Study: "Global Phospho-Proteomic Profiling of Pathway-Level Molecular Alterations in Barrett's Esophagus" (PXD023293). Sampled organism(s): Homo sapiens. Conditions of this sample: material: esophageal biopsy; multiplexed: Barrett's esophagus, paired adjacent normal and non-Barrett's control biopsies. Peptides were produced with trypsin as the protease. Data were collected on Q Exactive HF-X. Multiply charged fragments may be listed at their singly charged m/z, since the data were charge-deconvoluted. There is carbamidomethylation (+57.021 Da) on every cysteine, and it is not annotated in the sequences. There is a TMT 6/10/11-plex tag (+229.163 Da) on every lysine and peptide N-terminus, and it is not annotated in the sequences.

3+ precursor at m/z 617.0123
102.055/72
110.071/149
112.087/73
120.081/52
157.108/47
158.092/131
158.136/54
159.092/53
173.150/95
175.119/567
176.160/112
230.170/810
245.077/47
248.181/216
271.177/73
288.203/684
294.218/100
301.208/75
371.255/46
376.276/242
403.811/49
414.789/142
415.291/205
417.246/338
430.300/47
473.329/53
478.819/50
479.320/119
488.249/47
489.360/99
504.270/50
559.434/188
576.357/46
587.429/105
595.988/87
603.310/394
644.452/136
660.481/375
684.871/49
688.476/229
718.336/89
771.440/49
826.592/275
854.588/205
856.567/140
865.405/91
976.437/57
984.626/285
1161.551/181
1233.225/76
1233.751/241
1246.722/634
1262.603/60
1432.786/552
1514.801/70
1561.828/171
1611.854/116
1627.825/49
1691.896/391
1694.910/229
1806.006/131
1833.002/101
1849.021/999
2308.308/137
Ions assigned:
- 175.12: y1 +R
- 288.20: y2 +L
- 417.25: y3 +E
- 603.31: y5 +AD
- 718.34: y6 +D
- 865.41: y7 +F
- 1161.55: y10 +PAQ
- 1262.60: y11 +T
- 587.43: b1 +K
- 294.22: b1(2+)
- 688.48: b2 +T
- 856.57: b4 +PA
- 984.63: b5 +Q
- 1246.72: b7 +FD
- 1432.79: b9 +AD
- 1561.83: b10 +E
- 157.11: y1-18
- 158.09: y1-17
- 271.18: y2-17
- 976.44: y8-17
- 559.43: a1
- 660.48: a2
- 1849.02: parent
- 245.08: int. DE
- 102.06: Imm-E
- 112.09: Imm-R-17
- 120.08: Imm-F
- 230.17: intact tag
ID: KTPAQFDADELR
Match confidence: firm
Runners-up: -
Chemical formula: C76[13C]8H135N19[15N]2O25
Mass error: +0.2 ppm
Matched intensity: 64%
Protein: Annexin A1 (ANXA1, P04083)
Residues: 113-124
Specificity: one end was not made by the enzyme
Residues the ladder does not order: P3-A4, A8-D9